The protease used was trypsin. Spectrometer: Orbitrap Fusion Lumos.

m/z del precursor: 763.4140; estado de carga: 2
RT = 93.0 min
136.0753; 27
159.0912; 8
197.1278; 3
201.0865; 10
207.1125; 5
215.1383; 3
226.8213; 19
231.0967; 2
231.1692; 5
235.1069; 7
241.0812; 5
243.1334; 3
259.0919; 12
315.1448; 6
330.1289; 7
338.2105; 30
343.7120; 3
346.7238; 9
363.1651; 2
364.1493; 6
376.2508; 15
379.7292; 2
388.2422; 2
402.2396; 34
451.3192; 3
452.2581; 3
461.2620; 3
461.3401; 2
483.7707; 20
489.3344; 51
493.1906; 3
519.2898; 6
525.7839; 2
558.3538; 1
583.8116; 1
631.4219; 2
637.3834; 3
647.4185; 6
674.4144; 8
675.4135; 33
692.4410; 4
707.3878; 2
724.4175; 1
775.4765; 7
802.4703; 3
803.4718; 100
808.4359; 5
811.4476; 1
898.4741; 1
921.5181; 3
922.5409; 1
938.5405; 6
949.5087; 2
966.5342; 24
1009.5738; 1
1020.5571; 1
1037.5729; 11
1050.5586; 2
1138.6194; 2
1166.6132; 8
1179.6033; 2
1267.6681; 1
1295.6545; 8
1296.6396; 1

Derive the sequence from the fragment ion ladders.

Precursor at m/z 763.4140 and 2+, hence neutral mass 1524.813 Da.

Reading the b ions from the N-terminus, with a proton (1.007) as the start:
b1 376.2508: +375.2435 = A with the terminal +304.21
b2 489.3344: +113.0836 = L/I
b3 675.4135: +186.0791 = W
b4 803.4718: +128.0583 = Q
b5 966.5342: +163.0624 = Y
b6 1037.5729: +71.0387 = A
b7 1166.6132: +129.0403 = E
b8 1295.6545: +129.0413 = E
The whole peptide (MH+ - H2O) lies 212.16 above the last b ion, matching a mass that would fit L/I + V

Putting the steps together: (tmtpro)-ALWQYAEE[212.16 Da]. This is not a full sequence. Mass does not tell L from I, so L stands for either.

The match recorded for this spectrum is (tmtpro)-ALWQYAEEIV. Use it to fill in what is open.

IV accounts for the 212.16 gap (calc. 212.152).
The whole peptide comes to 1524.815 Da, against 1524.813 measured.

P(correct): 99%
Identified fragments:
136.08,imm Y
159.09,imm W
201.09,AE internal
207.11,YA-CO internal
215.14,EI-CO internal
231.10,EE-CO internal
231.17,y2
235.11,YA internal
241.08,EE-H2O internal
243.13,EI internal
259.09,EE internal
315.14,WQ internal
330.13,AEE internal
363.17,QYA internal
364.15,YAE internal
376.25,b1
461.34,a2
489.33,b2
493.19,YAEE internal
647.42,a3
675.41,b3
775.48,a4
803.47,b4
938.54,a5
949.51,b5-NH3
966.53,b5
1009.57,a6
1037.57,b6
1138.62,a7
1166.61,b7
1267.67,a8
1295.65,b8
Likely co-fragmented peptide: (tmtpro)-SLSDTLEEVLSSSGEK(tmtpro), charge 3, m/z 763.75; its peaks: y1 451.32, y3 637.38, b4 707.39, y4 724.42, b5 808.44, y5 811.45, y6 898.47, b6 921.52, b7 1050.56, b8 1179.60